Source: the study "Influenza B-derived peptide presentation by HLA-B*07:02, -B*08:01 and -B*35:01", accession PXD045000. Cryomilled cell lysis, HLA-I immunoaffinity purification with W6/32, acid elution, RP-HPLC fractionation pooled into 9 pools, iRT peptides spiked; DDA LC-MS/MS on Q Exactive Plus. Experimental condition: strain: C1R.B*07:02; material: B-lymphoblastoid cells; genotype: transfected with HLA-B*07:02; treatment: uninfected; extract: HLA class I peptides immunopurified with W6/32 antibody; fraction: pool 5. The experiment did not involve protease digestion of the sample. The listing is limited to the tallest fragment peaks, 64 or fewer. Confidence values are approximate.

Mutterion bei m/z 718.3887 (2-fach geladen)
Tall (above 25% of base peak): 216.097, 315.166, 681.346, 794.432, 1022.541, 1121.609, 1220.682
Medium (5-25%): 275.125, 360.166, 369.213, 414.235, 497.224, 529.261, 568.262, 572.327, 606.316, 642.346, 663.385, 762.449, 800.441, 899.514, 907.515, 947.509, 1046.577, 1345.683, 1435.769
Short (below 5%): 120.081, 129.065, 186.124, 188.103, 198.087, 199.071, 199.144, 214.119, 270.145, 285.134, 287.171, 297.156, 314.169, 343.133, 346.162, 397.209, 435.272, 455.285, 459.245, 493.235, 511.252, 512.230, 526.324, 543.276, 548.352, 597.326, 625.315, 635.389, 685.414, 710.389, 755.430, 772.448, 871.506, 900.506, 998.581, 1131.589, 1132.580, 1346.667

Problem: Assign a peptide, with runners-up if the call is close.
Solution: TNVVDIILAHHFG [99%]

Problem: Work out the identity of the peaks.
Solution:
m/z 360.166: y3
m/z 497.224: y4
m/z 568.262: y5
m/z 681.346: y6
m/z 794.432: y7
m/z 907.515: y8
m/z 1022.541: y9
m/z 1121.609: y10
m/z 1220.682: y11
m/z 216.097: b2
m/z 315.166: b3
m/z 414.235: b4
m/z 529.261: b5
m/z 642.346: b6
m/z 755.430: b7
m/z 198.087: b2-18
m/z 199.071: b2-17
m/z 297.156: b3-18
m/z 397.209: b4-17
m/z 511.252: b5-18
m/z 512.230: b5-17
m/z 625.315: b6-17
m/z 188.103: a2
m/z 287.171: a3
m/z 1435.769: parent
m/z 186.124: NV-28 internal
m/z 199.144: VV internal
m/z 214.119: NV internal
m/z 275.125: HH internal
m/z 285.134: HF internal
m/z 314.169: VVD internal
m/z 346.162: AHH internal
m/z 435.272: ILAH internal
m/z 455.285: DIIL internal
m/z 459.245: LAHH internal
m/z 120.081: F immonium

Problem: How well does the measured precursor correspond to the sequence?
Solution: The error is +0.6 ppm relative to the theoretical m/z of 718.3883.